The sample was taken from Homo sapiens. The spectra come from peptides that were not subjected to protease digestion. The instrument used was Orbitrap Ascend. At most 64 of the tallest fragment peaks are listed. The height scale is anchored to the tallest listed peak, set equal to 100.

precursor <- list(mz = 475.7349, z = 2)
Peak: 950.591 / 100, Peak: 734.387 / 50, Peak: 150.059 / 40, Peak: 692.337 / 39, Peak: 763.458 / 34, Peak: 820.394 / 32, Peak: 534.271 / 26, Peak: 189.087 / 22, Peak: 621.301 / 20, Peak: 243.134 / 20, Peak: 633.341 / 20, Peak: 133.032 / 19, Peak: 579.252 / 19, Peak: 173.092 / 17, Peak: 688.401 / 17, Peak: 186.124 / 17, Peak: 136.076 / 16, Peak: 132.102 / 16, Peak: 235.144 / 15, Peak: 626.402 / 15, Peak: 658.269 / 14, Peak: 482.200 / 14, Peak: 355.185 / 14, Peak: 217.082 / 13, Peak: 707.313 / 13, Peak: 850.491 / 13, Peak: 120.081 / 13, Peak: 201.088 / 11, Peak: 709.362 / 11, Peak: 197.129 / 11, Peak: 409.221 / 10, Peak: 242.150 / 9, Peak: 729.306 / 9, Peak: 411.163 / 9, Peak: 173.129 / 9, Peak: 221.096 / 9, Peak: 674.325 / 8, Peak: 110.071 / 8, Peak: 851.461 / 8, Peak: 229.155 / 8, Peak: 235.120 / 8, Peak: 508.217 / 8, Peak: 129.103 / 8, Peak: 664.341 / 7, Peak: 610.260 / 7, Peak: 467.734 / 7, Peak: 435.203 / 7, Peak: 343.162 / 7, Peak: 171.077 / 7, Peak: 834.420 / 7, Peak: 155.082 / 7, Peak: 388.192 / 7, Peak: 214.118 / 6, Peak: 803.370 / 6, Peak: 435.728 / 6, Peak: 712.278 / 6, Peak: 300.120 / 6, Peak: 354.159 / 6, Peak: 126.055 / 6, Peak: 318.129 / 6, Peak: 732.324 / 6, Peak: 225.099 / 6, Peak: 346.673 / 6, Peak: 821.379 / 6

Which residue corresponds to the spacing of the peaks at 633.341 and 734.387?
The distance between the peaks is 101.046, which fits the residue mass of threonine (T), 101.048.

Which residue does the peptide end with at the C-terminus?
The residue is methionine (M).

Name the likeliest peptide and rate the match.
* SETVVERM: 99%

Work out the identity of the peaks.
150.059 = y1 | 189.087 = a2 | 217.082 = b2 | 300.120 = b3-H2O | 318.129 = b3 | 435.203 = y3 | 534.271 = y4 | 633.341 = y5 | 734.387 = y6

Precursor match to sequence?
Expected m/z 475.7342; deviation +1.4 ppm.